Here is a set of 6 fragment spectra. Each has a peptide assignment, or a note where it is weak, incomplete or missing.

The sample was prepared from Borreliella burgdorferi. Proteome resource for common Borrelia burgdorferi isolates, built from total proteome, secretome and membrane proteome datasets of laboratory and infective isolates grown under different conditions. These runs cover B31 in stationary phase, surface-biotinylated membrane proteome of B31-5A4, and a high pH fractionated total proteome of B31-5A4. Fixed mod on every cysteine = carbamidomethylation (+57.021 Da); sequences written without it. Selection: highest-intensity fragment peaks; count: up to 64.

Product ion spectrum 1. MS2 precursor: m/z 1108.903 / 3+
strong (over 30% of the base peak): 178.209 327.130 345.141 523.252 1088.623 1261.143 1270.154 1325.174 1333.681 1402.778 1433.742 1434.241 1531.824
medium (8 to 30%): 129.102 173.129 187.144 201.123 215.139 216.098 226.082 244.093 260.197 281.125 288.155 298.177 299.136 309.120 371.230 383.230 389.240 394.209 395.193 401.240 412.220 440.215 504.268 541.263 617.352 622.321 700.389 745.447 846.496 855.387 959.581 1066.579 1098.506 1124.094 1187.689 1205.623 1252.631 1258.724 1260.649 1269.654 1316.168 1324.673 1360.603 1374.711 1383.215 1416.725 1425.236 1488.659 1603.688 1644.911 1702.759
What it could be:
1. ENTITVQQYDSNGTKLEGSAVEITKLDEIK as its M+1 isotope | very likely
Calculated monoisotopic mass: 3322.6780 Da
Peak identities: 129.102 y1-H2O; 173.129 internal-TV-CO; 187.144 internal-TI-CO; 201.123 internal-TV; 215.139 internal-TI; 216.098 a2; 226.082 b2-H2O; 244.093 b2; 260.197 y2; 327.130 b3-H2O; 345.141 b3; 371.230 y3-H2O; 389.240 y3; 440.215 b4-H2O; 504.268 y4; 541.263 b5-H2O; 617.352 y5; 745.447 y6; 846.496 y7; 959.581 y8; 1066.579 y20(2+); 1088.623 y9; 1124.094 y21(2+); 1187.689 y10; 1205.623 y22(2+); 1258.724 y11; 1260.649 y23-H2O(2+); 1261.143 y23-NH3(2+); 1269.654 y23(2+); 1270.154 y23(2+) iso1; 1324.673 y24-H2O(2+); 1325.174 y24-NH3(2+); 1333.681 y24(2+); 1374.711 y25-NH3(2+); 1383.215 y25(2+); 1402.778 y13; 1425.236 y26-NH3(2+); 1433.742 y26(2+); 1434.241 y26(2+) iso1; 1531.824 y14; 1644.911 y15

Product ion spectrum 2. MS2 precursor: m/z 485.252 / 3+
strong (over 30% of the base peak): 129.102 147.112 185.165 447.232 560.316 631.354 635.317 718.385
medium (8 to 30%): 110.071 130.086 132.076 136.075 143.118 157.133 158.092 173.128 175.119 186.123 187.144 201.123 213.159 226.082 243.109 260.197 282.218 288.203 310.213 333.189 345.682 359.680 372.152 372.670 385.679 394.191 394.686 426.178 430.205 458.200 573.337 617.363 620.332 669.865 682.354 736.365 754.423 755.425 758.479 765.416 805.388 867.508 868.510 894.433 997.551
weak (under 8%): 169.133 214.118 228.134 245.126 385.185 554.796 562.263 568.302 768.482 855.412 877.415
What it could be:
1. [Acetyl]-IIN[Deamidated]HNTSAINASR | toss-up
2. [Acetyl]-IINHN[Deamidated]TSAINASR | toss-up
Localization is not certain.
Peak identities, assuming the first: 110.071 imm. H; 158.092 y1-NH3; 175.119 y1; 228.134 internal-IN; 245.126 y2-NH3; 333.189 y3; 359.680 b6-H2O(2+); 430.205 y4-NH3; 447.232 y4; 560.316 y5; 631.354 y6; 635.317 b5; 718.385 y7; 736.365 b6; 805.388 b7-H2O; 877.415 b8-NH3; 894.433 b8

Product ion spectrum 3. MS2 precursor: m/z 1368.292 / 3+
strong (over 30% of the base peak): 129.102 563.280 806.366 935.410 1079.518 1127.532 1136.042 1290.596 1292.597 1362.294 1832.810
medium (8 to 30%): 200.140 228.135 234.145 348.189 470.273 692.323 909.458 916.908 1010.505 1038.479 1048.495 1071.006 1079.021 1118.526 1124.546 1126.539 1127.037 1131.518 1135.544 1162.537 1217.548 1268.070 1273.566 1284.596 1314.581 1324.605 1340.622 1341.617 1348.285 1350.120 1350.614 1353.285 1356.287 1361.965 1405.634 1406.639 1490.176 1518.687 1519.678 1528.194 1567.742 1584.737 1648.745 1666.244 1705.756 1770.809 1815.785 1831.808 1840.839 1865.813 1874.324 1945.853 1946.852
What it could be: no peptide assigned

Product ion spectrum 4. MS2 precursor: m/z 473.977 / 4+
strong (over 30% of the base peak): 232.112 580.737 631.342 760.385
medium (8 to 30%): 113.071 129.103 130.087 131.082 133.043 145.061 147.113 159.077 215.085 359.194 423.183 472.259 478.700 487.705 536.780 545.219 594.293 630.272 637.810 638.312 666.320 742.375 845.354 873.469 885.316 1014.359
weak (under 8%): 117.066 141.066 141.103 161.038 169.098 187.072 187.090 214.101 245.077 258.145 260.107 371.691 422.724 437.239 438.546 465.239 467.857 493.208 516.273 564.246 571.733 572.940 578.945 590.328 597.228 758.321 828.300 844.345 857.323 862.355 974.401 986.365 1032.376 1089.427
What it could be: no peptide assigned

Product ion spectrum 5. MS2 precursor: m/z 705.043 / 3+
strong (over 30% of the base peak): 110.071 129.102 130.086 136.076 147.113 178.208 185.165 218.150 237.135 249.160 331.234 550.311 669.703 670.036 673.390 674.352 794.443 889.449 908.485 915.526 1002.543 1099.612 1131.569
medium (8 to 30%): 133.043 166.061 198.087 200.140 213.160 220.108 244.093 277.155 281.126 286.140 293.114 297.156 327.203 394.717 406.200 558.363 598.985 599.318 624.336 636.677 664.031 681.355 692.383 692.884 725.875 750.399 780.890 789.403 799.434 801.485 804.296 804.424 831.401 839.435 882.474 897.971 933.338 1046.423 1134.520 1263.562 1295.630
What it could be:
1. [Acetyl]-VLNM[Oxidation]VNGLNPSNKDQVLAK as its M+1 isotope | likely
2. [Acetyl]-VLNM[Oxidation]VN[Deamidated]GLNPSNKDQVLAK | long shot
The 1 Da shift has two readings: isotope or deamidation.
Peak identities, assuming the first: 129.102 y1-H2O; 130.086 y1-NH3; 147.113 y1; 200.140 y2-H2O; 218.150 y2; 331.234 y3; 550.311 y10(2+); 558.363 y5; 673.390 y6; 692.383 y13(2+); 692.884 y13(2+) iso1; 801.485 y7; 915.526 y8; 1099.612 y10

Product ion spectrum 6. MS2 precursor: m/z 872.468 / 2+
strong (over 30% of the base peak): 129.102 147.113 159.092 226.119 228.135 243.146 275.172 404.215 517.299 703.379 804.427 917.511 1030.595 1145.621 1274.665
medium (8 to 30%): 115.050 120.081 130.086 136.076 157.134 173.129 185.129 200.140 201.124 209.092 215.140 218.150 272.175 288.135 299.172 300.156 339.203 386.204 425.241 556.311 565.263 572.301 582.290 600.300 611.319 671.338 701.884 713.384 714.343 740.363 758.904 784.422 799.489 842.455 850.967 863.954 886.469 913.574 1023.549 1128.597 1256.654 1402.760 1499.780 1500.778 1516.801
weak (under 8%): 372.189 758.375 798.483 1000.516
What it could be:
1. [Acetyl]-ALNKEDILTWLEGAK as its M+1 isotope | very likely
2. [Acetyl]-ALN[Deamidated]KEDILTWLEGAK | long shot
The 1 Da shift has two readings: isotope or deamidation.
Calculated monoisotopic mass: 1741.9251 Da
Peak identities, assuming the first: 129.102 y1-H2O; 130.086 y1-NH3; 147.113 y1; 159.092 imm. W; 200.140 y2-H2O; 201.124 y2-NH3; 215.140 internal-LT; 218.150 y2; 228.135 internal-LN; 243.146 internal-NK; 275.172 y3; 288.135 internal-TW; 300.156 internal-LEG; 372.189 internal-NKE; 386.204 y4-H2O; 404.215 y4; 517.299 y5; 701.884 y12(2+); 703.379 y6; 758.904 y13(2+); 804.427 y7; 917.511 y8; 1030.595 y9; 1128.597 y10-NH3; 1145.621 y10; 1256.654 y11-H2O; 1274.665 y11; 1402.760 y12; 1499.780 y13-NH3; 1500.778 y13-NH3 iso1; 1516.801 y13